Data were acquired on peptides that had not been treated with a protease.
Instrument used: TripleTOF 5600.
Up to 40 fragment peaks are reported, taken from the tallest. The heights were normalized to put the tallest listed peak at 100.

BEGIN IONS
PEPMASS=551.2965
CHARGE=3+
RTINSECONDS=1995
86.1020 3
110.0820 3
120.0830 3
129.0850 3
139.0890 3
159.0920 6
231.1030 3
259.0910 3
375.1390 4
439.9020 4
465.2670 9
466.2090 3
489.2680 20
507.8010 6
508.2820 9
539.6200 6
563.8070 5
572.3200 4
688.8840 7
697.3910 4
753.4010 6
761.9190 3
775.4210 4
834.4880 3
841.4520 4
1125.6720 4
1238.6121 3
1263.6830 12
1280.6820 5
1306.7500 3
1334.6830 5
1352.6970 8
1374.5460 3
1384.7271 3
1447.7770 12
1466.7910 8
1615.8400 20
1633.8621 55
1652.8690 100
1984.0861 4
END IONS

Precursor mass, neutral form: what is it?
1650.868 Da, obtained as 3 × (m/z − 1.00728).

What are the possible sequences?
- EELHERVRRELW (very high, 99%)

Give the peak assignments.
159.0920  imm. W
259.0910  b2
507.8010  y7++
563.8070  y8-NH3++
572.3200  y8++
688.8840  y10-NH3++
697.3910  y10++
753.4010  y11-NH3++
761.9190  y11++
841.4520  y6-NH3
1263.6830  y9-NH3
1280.6820  y9
1334.6830  b10
1447.7770  b11

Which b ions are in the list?
b2, b10 and b11.

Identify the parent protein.
Methionine synthase (MTR, Q99707), residues 1139 to 1150.